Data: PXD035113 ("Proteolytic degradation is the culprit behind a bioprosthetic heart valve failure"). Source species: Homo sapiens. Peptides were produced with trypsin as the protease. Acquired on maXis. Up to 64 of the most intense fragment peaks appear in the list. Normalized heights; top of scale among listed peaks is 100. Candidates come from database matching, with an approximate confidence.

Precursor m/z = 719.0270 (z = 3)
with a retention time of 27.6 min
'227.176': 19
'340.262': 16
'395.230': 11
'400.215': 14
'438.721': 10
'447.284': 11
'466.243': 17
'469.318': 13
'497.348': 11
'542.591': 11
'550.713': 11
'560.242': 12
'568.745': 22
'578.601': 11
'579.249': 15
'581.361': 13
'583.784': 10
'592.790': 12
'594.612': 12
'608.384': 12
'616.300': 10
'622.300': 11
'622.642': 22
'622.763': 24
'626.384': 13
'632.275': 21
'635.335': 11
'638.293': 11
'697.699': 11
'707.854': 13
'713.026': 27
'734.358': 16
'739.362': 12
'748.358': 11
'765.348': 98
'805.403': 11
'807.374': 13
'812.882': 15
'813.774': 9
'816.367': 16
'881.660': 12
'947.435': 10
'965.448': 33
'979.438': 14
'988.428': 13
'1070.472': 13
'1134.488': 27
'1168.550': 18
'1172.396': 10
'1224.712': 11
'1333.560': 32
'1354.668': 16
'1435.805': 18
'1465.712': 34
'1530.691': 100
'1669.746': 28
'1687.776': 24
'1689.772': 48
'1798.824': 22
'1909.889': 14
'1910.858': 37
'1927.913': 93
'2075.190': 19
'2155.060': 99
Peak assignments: -
Possible sequences: no reliable match